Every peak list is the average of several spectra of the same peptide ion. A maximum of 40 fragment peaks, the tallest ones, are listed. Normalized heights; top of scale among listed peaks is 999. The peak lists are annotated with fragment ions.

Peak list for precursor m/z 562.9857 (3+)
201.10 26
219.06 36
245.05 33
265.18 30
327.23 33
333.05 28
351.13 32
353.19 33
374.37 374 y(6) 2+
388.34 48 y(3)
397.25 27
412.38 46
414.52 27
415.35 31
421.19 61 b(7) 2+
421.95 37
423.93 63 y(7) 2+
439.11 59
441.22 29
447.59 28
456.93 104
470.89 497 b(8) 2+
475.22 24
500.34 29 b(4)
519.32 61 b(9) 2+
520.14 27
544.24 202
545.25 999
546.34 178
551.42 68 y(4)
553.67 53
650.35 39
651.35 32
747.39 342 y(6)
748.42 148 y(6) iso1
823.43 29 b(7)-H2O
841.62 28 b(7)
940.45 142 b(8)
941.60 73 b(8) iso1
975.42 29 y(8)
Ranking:
1. (+42.01)-TVEKIVEVPVYVNR (80%)
2. TVEK(+42.01)IVEVPVYVNR (15%)
The fragments leave the site open.

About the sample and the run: Taxon: Plasmodium falciparum. Fragmentation was done with CID. MS2 resolution: low (0.5 m/z tolerance).